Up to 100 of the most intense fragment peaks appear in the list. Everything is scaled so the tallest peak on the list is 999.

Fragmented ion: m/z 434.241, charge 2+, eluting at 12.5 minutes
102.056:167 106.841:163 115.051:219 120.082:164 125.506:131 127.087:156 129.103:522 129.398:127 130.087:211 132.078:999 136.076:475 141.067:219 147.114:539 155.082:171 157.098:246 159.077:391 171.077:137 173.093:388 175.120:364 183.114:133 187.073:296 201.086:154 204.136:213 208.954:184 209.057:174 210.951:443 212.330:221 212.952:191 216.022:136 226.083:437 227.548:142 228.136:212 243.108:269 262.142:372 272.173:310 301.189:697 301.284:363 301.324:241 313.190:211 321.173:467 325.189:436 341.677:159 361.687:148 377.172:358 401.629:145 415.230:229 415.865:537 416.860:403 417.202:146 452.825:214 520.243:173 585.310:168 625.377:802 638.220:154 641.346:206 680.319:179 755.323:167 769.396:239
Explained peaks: 129.10 [y1-18], 130.09 [y1-17], 147.11 [y1], 204.14 [y2], 226.08 [b2-17], 243.11 [b2], 301.19 [y3], 313.19 [y6(2+)], 325.19 [internal PLN], 415.23 [y4], 625.38 [y6]
Top candidate: NQPLNPGK (0.98)
Chemical formula: C37H62N12O12
Calculated mass: 866.4610 Da
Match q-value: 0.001
Source protein: Vascular endothelial growth factor C (VEGFC, P49767)
Position in protein: 350-357
Taxon: Homo sapiens
Precursor neutral mass: 866.467 Da
Order taken from the database: N1-Q2, P3-L4

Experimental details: The analysed material came from Homo sapiens. Experimental condition: material: explant culture medium; clinical group: normal (Collins grade 0-1); treatment: mechanical injury + TNF-alpha/IL-6/sIL-6R; dose: 60% strain impact; 25 ng/mL TNF-alpha + 50 ng/mL IL-6 + 250 ng/mL sIL-6R; time: pooled medium days 3-21; medium: low-glucose phenol red-free DMEM. Enzyme used for proteolysis: trypsin. Which instrument and fragmentation? Q Exactive HF-X and HCD.